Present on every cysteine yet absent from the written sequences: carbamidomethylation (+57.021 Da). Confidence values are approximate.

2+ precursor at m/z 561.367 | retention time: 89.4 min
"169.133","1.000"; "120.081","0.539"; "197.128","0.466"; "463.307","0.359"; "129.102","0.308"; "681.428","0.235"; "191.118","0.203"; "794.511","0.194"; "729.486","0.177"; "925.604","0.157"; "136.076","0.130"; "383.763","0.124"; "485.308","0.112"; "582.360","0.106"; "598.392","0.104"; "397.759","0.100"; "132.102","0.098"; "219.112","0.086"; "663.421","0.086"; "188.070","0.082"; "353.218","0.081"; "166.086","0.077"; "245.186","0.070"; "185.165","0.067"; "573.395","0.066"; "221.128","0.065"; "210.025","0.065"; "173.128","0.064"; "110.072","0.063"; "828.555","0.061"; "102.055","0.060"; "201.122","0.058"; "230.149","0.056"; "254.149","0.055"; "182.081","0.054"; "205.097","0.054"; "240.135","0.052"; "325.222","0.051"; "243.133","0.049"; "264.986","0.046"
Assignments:
m/z 132.102: y(1)+
m/z 169.133: a(2)+
m/z 173.128: int VT-CO
m/z 197.128: b(2)+
m/z 201.122: int VT
m/z 230.149: int TK
m/z 245.186: y(2)+
m/z 254.149: int PVG
m/z 353.218: int VPVG
m/z 463.307: y(9)++
m/z 573.395: y(5)+
m/z 582.360: int PVGVTK
m/z 729.486: y(7)+
m/z 828.555: y(8)+
m/z 925.604: y(9)+
Candidate peptides:
1. PVPVGVTKVIL	99%
Chemical formula: C54H96N12O13
Matched intensity: 49%
Species: Homo sapiens
Measured neutral mass: 1120.719 Da
Specificity: one end was not made by the enzyme
Residues whose order the peaks leave open: P1-V2, G5-V6, T7-V9

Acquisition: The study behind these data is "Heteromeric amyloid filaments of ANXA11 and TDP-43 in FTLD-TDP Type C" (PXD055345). Sample: Homo sapiens. Experimental condition: material: prefrontal cortex, sarkosyl-insoluble filament extract; clinical group: FTLD-TDP type C; extract: sarkosyl-insoluble, chymotrypsin digest; fraction: 2. Protease: chymotrypsin. Fragmentation by HCD; spectra measured on Q Exactive Plus.